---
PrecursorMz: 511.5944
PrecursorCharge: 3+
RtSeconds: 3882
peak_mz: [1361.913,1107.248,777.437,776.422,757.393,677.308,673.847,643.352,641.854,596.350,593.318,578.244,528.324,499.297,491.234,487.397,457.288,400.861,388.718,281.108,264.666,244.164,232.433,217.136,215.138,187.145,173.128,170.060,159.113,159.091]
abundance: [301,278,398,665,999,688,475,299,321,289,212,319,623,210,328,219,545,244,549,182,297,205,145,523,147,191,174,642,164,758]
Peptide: WPFM[+15.9949]VVNDAGRPK - 0.99
Chemical formula: C70H105N19O18S; Error: +0.5 ppm; Bond coverage: 8 of 12; Source protein: Heat shock cognate 71 kDa protein (HSPA8, P11142); Position in protein: 90-102; Taxon: Homo sapiens; Precursor neutral mass: 1531.761 Da; Cleavage: one end was not made by the enzyme; Order not fixed by the main ion series: P2-M4, G10-R11, P12-K13
Assigned peaks: 159.09: imm(W); 244.16: y2; 264.67: y5²⁺; 457.29: y4; 491.23: int(PFM[+15.9949]V); 528.32: y5; 578.24: b4; 643.35: y6; 673.85: y12²⁺; 677.31: b5; 757.39: y7

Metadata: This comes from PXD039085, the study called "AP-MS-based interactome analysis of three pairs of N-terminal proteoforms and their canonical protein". Origin (species): Homo sapiens. Conditions of this sample: strain: HEK293T; material: cells (anti-FLAG pull-down from lysate); treatment: bait PAIP1-FLAG canonical (full-length). The protein sample was treated with trypsin for digestion. Data were collected with HCD fragmentation on Q Exactive HF.